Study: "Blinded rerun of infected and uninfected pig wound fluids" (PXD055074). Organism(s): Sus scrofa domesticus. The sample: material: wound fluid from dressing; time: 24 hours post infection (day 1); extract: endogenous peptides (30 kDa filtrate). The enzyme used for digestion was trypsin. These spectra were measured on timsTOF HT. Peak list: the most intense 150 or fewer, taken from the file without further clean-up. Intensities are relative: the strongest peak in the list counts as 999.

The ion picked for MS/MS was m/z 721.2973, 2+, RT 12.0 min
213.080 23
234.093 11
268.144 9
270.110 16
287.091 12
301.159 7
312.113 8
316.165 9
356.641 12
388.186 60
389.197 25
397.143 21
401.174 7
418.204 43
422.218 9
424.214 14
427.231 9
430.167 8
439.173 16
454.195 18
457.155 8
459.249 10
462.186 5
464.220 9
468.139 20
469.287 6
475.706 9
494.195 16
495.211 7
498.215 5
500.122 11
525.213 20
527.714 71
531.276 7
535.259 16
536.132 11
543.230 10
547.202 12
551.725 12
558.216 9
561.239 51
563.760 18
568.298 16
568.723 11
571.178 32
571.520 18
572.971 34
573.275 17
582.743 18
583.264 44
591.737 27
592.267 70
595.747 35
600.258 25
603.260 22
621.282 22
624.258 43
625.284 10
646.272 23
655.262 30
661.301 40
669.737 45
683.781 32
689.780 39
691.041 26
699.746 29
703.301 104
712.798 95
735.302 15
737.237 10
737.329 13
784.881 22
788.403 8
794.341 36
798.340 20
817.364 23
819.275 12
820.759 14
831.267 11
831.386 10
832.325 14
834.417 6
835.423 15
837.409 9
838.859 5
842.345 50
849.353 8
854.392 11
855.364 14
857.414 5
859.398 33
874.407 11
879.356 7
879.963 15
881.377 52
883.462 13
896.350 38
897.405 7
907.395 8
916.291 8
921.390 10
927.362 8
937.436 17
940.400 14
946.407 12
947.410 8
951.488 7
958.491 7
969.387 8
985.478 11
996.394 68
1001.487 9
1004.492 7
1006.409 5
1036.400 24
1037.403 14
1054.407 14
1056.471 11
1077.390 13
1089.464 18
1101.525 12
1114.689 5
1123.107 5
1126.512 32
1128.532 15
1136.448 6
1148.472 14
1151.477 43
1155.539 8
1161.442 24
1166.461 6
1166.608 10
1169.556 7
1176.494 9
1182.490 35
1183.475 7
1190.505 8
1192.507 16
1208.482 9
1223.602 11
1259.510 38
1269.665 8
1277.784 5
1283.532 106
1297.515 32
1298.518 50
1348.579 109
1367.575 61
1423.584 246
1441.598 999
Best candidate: TGTWDSGHPDPGSAG
Probability correct: 99%
Chemical formula: C60H84N18O24
Bond coverage: 11 of 14
Peptide ends: one end was not made by the enzyme
Annotated peaks: 270.11 is internal-DPG, 388.19 is y5, 454.20 is internal-PDPGS, 527.71 is b10++, 543.23 is b5-H2O, 561.24 is b5, 582.74 is y12-H2O++, 591.74 is y12++, 595.75 is b12-H2O++, 600.26 is y7, 683.78 is b14++, 712.80 is precursor-NH3++, 737.33 is y8, 794.34 is y9, 842.35 is b8, 881.38 is y10, 921.39 is b9-H2O, 996.39 is y11, 1036.40 is b10-H2O, 1037.40 is b10-H2O iso1, 1054.41 is b10, 1151.48 is b11, 1182.49 is y12, 1190.51 is b12-H2O, 1208.48 is b12, 1283.53 is y13, 1348.58 is b14-H2O, 1441.60 is precursor